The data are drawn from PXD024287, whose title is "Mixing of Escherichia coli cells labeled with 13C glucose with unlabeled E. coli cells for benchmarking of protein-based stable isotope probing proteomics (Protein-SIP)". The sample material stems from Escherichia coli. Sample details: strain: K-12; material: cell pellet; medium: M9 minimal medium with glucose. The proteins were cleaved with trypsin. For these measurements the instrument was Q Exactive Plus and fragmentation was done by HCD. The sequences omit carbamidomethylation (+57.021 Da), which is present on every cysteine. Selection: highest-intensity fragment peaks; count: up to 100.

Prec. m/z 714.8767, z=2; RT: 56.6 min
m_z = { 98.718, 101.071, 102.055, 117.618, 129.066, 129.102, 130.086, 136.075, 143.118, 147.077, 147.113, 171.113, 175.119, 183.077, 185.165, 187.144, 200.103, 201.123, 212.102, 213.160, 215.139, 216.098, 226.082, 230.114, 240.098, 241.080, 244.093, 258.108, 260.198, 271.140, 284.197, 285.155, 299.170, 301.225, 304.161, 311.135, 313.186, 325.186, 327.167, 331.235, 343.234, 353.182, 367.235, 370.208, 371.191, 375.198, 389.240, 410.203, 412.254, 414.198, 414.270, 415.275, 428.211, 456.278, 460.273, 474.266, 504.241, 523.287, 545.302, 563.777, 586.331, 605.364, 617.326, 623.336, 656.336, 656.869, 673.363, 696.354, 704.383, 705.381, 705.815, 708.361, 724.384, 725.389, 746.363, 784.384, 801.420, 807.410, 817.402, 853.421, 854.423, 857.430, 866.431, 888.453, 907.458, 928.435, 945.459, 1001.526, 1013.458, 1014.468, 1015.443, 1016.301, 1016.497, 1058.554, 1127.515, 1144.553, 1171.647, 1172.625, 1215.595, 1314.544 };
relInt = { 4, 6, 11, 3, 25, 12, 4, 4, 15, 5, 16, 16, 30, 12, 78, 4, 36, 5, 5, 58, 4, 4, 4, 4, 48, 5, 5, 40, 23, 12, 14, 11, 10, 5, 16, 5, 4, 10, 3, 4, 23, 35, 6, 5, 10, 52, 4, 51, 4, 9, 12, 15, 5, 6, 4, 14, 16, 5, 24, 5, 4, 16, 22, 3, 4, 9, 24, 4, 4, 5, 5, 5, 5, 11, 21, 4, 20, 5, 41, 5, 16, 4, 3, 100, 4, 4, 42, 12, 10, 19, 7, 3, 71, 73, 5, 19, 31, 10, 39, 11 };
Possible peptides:
* EQLGLSQQAVAER, secure
Mods: none
Formula: C59H101N19O22
Bond coverage: 11 of 12
Protein: Cytoskeleton protein RodZ (rodZ, Q7ABM8)
Species: Escherichia coli
Order not shown by the fragments: E1-Q2
Fragment ions: 888.453 y8; 1058.554 y10; 375.198 y3; 410.203 b4-H2O; 240.098 b2-H2O; 258.108 b2; 353.182 b3-H2O; 1171.647 y11; 175.119 y1; 673.363 y6; 545.302 y5; 801.420 y7; 304.161 y2; 474.266 y4; 1001.526 y9; 102.055 a1; 299.170 internal QLG; 371.191 b3; 101.071 imm(Q); 523.287 b5-H2O; 428.211 b4; 370.208 internal QAVA; 241.080 b2-NH3; 784.384 y7-NH3; 230.114 a2; 656.336 y6-NH3; 586.331 y11²⁺; 866.431 b8-H2O
Probably co-isolated: IVAQAQAEIEAER (2+), giving 213.160 b2; 284.197 b3; 412.254 b4; 504.241 y4; 617.326 y5; 746.363 y6; 817.402 y7; 945.459 y8; 1016.497 y9; 1144.553 y10; 1215.595 y11